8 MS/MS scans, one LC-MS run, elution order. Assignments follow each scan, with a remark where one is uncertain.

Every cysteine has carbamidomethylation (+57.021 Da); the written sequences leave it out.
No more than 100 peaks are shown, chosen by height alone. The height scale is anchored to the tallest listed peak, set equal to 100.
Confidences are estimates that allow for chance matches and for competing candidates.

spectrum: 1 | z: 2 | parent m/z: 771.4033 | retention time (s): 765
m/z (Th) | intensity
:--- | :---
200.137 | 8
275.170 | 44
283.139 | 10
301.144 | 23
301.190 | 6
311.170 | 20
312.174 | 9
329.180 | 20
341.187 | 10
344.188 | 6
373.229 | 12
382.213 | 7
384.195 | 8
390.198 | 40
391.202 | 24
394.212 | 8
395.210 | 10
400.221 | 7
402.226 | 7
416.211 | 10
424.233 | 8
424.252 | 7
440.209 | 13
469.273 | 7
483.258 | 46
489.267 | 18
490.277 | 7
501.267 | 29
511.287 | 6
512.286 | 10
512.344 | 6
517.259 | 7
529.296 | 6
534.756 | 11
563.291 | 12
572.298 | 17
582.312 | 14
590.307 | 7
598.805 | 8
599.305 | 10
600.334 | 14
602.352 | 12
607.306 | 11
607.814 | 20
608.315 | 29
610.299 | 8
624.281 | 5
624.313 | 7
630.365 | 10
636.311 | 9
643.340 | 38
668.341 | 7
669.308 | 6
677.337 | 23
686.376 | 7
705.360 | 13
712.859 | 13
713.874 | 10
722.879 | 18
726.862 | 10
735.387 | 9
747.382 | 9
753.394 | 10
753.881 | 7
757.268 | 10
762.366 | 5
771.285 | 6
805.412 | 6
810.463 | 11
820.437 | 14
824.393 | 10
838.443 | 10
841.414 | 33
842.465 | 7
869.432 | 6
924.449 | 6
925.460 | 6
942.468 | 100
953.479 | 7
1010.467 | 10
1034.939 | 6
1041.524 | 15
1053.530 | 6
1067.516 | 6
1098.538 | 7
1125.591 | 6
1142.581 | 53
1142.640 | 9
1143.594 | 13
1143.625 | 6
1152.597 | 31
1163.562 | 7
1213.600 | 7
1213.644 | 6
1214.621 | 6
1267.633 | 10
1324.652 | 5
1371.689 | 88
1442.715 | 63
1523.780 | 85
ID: VASAATVTHNTVN[Deamidated]GAK (prob. 99%)
Calculated monoisotopic mass: 1540.7845 Da; Explained intensity: 56%; Order not shown by the fragments: S3-A4, A15-K16
Peak identities: [(200.137, "y2-H2O"), (275.170, "y3"), (311.170, "b4-H2O"), (312.174, "b4-H2O 13C"), (329.180, "b4"), (382.213, "b5-H2O"), (390.198, "y4"), (400.221, "b5"), (483.258, "b6-H2O"), (489.267, "y5"), (501.267, "b6"), (563.291, "y11-NH3(2+)"), (572.298, "y6-H2O"), (582.312, "b7-H2O"), (590.307, "y6"), (598.805, "y12-NH3(2+)"), (599.305, "y12-NH3(2+) 13C"), (600.334, "b7"), (607.306, "y12(2+)"), (677.337, "y14-H2O(2+)"), (712.859, "y15-H2O(2+)"), (820.437, "b9-H2O"), (824.393, "y8-NH3"), (838.443, "b9"), (841.414, "y8"), (924.449, "y9-H2O"), (925.460, "y9-H2O 13C"), (942.468, "y9"), (1041.524, "y10"), (1053.530, "b11"), (1142.581, "y11"), (1143.594, "y11 13C"), (1152.597, "b12"), (1213.600, "y12"), (1267.633, "b13"), (1324.652, "b14"), (1371.689, "y14"), (1442.715, "y15")]

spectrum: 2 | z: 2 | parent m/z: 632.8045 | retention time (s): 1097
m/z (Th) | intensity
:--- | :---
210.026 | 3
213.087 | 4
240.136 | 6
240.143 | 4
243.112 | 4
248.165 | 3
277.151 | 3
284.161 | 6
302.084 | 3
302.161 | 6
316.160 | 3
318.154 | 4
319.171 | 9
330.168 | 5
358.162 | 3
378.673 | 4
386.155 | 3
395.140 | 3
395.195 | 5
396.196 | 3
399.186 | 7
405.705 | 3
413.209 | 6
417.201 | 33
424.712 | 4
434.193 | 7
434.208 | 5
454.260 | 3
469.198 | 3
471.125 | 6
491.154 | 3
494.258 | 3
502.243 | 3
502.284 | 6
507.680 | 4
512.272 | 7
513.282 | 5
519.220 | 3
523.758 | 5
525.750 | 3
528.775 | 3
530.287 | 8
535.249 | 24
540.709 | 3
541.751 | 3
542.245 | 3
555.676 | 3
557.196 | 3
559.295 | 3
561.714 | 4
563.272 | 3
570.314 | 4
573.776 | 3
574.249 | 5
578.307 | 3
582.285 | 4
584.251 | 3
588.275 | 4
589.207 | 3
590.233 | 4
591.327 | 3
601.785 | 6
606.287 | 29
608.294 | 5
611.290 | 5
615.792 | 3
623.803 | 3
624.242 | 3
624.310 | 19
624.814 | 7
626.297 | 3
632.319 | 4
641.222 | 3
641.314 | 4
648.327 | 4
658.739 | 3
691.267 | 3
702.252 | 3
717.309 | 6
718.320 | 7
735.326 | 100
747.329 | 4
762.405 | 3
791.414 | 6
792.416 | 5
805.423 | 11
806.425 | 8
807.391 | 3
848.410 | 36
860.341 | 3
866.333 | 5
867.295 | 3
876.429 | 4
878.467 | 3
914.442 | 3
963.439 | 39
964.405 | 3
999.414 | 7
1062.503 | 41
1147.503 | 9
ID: TTVDIEATN[Deamidated]GSR (prob. 99%)
Calculated monoisotopic mass: 1263.5943 Da; Explained intensity: 54%; Order not shown by the fragments: G10-R12
Peak identities: [(284.161, "b3-H2O"), (319.171, "y3"), (358.162, "int(DIE)"), (399.186, "b4-H2O"), (417.201, "b4"), (424.712, "y8(2+)"), (434.193, "y4"), (502.284, "a5"), (512.272, "b5-H2O"), (530.287, "b5"), (535.249, "y5"), (573.776, "y11-NH3(2+)"), (582.285, "y11(2+)"), (588.275, "y6-H2O"), (606.287, "y6"), (623.803, "prec-H2O(2+)"), (641.314, "b6-H2O"), (717.309, "y7-H2O"), (735.326, "y7"), (848.410, "y8"), (963.439, "y9"), (1062.503, "y10")]

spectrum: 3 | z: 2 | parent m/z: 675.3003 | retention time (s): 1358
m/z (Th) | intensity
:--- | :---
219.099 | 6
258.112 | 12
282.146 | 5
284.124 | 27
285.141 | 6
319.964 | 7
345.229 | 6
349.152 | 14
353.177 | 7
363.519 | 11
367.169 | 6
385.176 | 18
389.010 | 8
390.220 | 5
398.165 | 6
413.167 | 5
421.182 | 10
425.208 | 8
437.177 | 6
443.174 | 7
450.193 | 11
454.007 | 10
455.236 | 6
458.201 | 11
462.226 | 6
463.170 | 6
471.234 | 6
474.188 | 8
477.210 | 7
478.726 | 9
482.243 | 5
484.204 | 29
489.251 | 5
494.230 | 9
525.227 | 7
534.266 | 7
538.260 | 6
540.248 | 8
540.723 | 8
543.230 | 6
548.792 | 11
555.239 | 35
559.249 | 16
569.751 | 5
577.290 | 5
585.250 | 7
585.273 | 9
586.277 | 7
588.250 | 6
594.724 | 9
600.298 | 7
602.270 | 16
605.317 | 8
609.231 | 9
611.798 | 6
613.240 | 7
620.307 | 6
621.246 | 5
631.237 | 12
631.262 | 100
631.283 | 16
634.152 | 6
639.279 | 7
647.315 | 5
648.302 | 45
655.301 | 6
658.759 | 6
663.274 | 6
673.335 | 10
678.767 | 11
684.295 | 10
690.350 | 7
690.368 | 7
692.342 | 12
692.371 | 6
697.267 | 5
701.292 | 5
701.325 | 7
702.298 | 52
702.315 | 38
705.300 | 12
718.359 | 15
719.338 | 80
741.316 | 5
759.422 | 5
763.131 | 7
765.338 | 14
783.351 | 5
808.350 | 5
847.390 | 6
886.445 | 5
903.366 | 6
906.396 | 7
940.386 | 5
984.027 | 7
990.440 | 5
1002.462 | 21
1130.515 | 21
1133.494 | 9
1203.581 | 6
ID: YGQLN[Deamidated]AAPADEAE (prob. 75%); else another sequence or form (prob. 25%)
Peak identities: [(219.099, "y2"), (258.112, "int(N[Deamidated]AA)"), (284.124, "int(PAD)"), (349.152, "b3"), (413.167, "int(PADE)"), (463.170, "y4"), (484.204, "int(PADEA)"), (559.249, "b5-H2O"), (613.240, "y6-H2O"), (620.307, "a6"), (631.262, "y6"), (631.283, "b6-NH3"), (648.302, "b6"), (684.295, "y7-H2O"), (701.325, "b7-H2O"), (702.298, "y7"), (702.315, "b7-NH3"), (719.338, "b7"), (1002.462, "b10")]

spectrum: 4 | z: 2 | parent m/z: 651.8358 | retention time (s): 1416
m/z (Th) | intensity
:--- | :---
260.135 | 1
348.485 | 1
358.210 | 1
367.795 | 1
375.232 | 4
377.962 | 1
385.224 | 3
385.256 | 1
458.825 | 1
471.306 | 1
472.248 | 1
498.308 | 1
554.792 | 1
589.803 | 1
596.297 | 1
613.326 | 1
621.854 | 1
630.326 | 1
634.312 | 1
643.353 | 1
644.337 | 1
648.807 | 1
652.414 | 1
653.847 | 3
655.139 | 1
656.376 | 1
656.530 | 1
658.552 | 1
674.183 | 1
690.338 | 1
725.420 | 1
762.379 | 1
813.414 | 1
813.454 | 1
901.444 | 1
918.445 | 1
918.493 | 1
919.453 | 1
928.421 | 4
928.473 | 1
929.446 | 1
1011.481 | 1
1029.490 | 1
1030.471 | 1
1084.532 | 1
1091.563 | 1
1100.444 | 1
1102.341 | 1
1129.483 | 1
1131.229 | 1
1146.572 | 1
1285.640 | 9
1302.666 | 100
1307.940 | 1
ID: RLDLDAEDTVR (prob. 70%); else another sequence or form (prob. 30%)
Peak identities: [(358.210, "y3-NH3"), (375.232, "y3"), (385.224, "b3"), (472.248, "y4-H2O"), (498.308, "b4"), (596.297, "b5-NH3"), (613.326, "b5"), (690.338, "y6"), (813.414, "b7"), (901.444, "y8-NH3"), (918.445, "y8"), (928.421, "b8"), (1011.481, "b9-H2O"), (1029.490, "b9"), (1146.572, "y10"), (1302.666, "prec")]

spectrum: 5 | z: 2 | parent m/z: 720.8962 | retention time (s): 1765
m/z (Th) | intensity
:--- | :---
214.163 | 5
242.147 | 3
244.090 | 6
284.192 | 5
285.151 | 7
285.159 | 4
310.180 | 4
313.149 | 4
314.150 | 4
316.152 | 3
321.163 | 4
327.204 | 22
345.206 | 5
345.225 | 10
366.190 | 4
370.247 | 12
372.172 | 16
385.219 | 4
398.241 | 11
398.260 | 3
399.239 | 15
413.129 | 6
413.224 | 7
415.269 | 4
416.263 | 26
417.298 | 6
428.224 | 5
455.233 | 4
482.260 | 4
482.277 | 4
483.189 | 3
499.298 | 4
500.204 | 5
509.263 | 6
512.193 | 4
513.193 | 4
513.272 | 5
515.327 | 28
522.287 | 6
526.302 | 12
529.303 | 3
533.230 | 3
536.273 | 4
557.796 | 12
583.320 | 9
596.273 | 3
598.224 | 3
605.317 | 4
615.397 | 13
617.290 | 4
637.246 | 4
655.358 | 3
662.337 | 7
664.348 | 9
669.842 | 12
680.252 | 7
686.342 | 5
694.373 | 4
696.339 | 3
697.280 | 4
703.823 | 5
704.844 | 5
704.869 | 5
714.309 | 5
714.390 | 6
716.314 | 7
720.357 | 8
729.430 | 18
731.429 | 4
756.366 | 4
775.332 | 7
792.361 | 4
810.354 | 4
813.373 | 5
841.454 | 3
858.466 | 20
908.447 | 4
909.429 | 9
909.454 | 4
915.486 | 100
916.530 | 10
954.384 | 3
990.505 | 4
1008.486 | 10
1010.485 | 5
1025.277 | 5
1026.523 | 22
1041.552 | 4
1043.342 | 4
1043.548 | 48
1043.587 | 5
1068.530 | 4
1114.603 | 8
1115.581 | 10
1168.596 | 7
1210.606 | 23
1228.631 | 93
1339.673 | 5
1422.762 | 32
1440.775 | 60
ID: LVNAQGEDVVAGIR (prob. 99%)
Calculated monoisotopic mass: 1439.7732 Da; Explained intensity: 62%; Cleavage: one end was not made by the enzyme; Order not shown by the fragments: D8-V9, G12-R14
Peak identities: [(310.180, "b3-NH3"), (327.204, "b3"), (345.225, "y3"), (370.247, "a4"), (398.241, "b4"), (399.239, "y4-NH3"), (416.263, "y4"), (509.263, "b5-NH3"), (513.272, "y10-H2O(2+)"), (515.327, "y5"), (522.287, "y10(2+)"), (526.302, "b5"), (557.796, "y11(2+)"), (583.320, "b6"), (655.358, "y13-H2O(2+)"), (664.348, "y13(2+)"), (729.430, "y7"), (810.354, "b8-NH3"), (841.454, "y8-NH3"), (858.466, "y8"), (908.447, "b9-H2O"), (909.429, "b9-NH3"), (909.454, "b9-H2O 13C"), (915.486, "y9"), (1008.486, "b10-NH3"), (1026.523, "y10-NH3"), (1043.548, "y10"), (1114.603, "y11"), (1210.606, "y12-H2O"), (1228.631, "y12"), (1440.775, "prec")]

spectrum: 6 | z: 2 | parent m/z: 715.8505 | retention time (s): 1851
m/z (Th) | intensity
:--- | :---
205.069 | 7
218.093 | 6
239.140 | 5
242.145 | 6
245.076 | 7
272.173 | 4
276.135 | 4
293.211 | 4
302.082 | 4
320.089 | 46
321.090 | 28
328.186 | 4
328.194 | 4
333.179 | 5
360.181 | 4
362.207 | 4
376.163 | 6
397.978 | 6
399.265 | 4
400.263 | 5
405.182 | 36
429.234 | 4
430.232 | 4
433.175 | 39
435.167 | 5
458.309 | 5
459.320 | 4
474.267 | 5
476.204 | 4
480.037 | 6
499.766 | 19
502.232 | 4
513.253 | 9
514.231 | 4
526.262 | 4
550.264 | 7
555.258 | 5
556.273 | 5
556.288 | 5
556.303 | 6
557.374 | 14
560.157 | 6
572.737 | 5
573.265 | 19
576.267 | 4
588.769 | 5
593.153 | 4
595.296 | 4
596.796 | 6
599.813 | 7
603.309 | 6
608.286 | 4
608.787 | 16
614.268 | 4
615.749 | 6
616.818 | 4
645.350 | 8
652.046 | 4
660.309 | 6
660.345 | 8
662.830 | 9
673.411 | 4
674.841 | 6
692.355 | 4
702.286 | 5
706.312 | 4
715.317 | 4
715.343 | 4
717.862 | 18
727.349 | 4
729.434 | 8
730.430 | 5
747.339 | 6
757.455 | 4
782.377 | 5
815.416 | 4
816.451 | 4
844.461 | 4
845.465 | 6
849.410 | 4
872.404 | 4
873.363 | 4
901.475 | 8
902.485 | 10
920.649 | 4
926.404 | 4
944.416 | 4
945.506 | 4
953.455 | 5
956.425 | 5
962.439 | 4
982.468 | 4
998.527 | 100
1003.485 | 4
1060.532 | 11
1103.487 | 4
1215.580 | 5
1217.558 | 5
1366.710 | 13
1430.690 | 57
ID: M[Oxidation]GDLPGN[Deamidated]GDVVIAR (prob. 98%)
Calculated monoisotopic mass: 1429.6871 Da; Explained intensity: 42%; Order not shown by the fragments: M1-D3, G8-D9, V11-R14
Peak identities: [(302.082, "b3-H2O"), (320.089, "b3"), (405.182, "a4"), (433.175, "b4"), (458.309, "y4"), (499.766, "y10(2+)"), (556.303, "y11(2+)"), (557.374, "y5"), (702.286, "b7"), (729.434, "y7"), (730.430, "y7 13C"), (844.461, "y8"), (901.475, "y9"), (998.527, "y10"), (1430.690, "prec")]

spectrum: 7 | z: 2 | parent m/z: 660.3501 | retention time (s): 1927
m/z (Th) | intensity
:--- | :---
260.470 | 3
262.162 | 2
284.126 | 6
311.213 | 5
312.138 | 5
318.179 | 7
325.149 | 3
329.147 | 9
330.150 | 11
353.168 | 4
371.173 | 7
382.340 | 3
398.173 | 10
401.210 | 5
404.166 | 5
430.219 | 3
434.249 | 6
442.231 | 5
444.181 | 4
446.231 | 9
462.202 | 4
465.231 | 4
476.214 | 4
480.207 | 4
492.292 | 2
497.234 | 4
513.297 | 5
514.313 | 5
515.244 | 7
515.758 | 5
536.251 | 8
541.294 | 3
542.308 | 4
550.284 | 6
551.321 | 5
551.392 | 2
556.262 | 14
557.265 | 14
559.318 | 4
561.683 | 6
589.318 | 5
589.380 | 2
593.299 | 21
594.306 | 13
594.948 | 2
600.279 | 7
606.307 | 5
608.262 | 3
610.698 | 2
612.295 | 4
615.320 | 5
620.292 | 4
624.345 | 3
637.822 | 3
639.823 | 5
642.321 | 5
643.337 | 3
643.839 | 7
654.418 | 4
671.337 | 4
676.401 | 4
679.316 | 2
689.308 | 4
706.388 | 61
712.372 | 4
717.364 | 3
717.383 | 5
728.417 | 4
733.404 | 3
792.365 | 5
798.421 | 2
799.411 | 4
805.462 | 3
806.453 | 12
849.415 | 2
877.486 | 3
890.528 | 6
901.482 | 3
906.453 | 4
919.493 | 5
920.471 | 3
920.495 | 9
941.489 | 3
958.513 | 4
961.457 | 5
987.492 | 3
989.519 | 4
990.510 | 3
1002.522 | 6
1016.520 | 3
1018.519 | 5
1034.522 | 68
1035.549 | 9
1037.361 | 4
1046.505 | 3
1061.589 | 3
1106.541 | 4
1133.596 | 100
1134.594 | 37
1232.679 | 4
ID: SVVN[Deamidated]NVLFQGNK (prob. 95%)
Calculated monoisotopic mass: 1318.6881 Da; Explained intensity: 49%; Order not shown by the fragments: G10-K12
Peak identities: [(318.179, "y3"), (329.147, "int(VN[Deamidated]N)"), (401.210, "b4"), (442.231, "int(N[Deamidated]NVL)"), (446.231, "y4"), (497.234, "b5-H2O"), (515.244, "b5"), (593.299, "y5"), (594.306, "y5 13C"), (706.388, "y6"), (805.462, "y7"), (919.493, "y8"), (1002.522, "b9"), (1034.522, "y9"), (1133.596, "y10"), (1134.594, "y10 13C"), (1232.679, "y11")]

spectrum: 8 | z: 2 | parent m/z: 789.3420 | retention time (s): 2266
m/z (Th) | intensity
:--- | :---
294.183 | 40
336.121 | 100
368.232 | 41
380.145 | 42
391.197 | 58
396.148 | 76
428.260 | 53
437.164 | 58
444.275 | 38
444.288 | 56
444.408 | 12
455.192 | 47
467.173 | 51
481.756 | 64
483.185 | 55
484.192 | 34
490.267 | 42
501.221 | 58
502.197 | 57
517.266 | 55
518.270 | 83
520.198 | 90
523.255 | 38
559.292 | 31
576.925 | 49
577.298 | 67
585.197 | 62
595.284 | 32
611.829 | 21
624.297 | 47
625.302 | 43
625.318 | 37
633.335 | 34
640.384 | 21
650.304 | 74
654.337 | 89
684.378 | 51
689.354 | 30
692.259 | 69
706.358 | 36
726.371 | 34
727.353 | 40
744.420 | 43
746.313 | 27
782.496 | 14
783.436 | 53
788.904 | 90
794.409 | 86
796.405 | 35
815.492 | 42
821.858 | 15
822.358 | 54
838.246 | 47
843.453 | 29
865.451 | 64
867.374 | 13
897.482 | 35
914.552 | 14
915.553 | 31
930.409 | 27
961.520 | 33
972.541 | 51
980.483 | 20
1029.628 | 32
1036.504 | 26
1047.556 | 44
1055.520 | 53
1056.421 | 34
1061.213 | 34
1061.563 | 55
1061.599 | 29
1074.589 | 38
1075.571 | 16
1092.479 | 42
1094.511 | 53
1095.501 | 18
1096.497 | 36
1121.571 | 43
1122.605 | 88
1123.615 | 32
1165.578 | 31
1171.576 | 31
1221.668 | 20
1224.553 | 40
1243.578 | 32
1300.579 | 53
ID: DYGFDDAAVTNN[Deamidated]FK (prob. 75%); else DYGFDDAAVTN[Deamidated]NFK (prob. 20%)
Peak identities under the best match: [(294.183, "y2"), (336.121, "b3"), (455.192, "a4"), (483.185, "b4"), (484.192, "b4 13C"), (523.255, "y4"), (624.297, "y5"), (650.304, "y12(2+)"), (706.358, "y6-NH3"), (794.409, "y7"), (865.451, "y8"), (980.483, "y9"), (1224.553, "y11-H2O")]

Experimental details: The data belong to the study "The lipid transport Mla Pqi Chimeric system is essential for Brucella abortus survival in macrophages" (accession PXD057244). The sample originates from Brucella abortus. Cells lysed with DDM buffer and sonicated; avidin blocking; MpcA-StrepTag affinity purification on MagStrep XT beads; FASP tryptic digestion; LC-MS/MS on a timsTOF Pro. The sample: material: cell lysate; extract: Strep-tag affinity pull-down of MpcA (MagStrep XT beads). The digestion used trypsin. MS instrument: timsTOF Pro.